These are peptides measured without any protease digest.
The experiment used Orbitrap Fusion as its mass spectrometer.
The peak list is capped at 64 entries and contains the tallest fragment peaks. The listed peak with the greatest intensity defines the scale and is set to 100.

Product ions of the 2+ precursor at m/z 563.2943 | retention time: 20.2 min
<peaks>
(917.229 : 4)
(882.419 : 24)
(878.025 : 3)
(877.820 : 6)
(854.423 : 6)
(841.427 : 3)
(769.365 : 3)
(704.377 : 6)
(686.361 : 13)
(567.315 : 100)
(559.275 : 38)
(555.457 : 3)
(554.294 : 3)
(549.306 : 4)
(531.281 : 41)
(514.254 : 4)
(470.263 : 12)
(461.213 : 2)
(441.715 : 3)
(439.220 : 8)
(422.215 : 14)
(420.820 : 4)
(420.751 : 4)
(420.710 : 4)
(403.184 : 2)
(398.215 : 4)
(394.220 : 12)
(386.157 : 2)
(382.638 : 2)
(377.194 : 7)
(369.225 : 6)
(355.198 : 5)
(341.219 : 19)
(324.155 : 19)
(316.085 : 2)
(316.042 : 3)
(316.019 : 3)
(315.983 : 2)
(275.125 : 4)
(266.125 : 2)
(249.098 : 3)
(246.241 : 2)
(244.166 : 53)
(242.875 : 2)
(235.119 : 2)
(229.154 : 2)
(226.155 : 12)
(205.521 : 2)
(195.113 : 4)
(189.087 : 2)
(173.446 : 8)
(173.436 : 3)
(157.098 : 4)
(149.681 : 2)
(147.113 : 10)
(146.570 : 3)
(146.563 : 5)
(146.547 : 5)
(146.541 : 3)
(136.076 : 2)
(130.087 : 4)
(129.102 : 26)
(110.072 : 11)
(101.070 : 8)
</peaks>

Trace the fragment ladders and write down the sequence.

The precursor appears at m/z 563.2943 with charge 2+; its neutral mass is 1124.574 Da.

y ladder from the C-terminus, baseline water + proton = 19.018:
y1 147.113: +128.095 = K
y2 244.166: +97.053 = P
y4 470.263: +226.097 = a mass that would fit E + P
y5 567.315: +97.052 = P
y6 704.377: +137.062 = H
y7 841.427: +137.050 = H
Intact peptide (MH+) less the final y ion: 284.15 = a mass that would fit Q + R

b ions: N-terminus first, starting mass one proton (1.007):
b? 157.098: +156.091 = a mass that would fit R, or G + V
b? 422.215: +265.117 = a mass that would fit H + Q
b? 559.275: +137.060 = H
b? 882.419: +323.144 = a mass that would fit H + W
Subtract the last b ion from the whole peptide (MH+, less water): 225.15 = a mass that would fit K + P

Across the two ladders, b 157.098 to the complement of y 841.427: 128.06 = Q

Sequence with mass gaps: {156.091}QHHP{226.097}PK.

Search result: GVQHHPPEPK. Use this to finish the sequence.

GV accounts for the 156.091 gap (calc. 156.090).
PE accounts for the 226.097 gap (calc. 226.095).
Calculated mass 1124.573 Da; observed 1124.574 Da.

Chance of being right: 99%
Marked peaks: 147.11: y1; 244.17: y2; 470.26: y4; 567.32: y5; 704.38: y6; 841.43: y7; 157.10: b2; 422.22: b4; 559.28: b5; 377.19: b7++; 882.42: b8; 441.72: b8++; 130.09: y1-NH3; 226.16: y2-H2O; 355.20: y3-H2O; 549.31: y5-H2O; 686.36: y6-H2O; 129.10: a2; 394.22: a4; 531.28: a5; 854.42: a8; 554.29: parent-H2O++; 195.11: int(PP); 235.12: int(HP); 266.13: int(QH); 275.13: int(HH); 324.16: int(PPE); 403.18: int(QHH); 461.21: int(HPPE); 101.07: imm. Q; 110.07: imm. H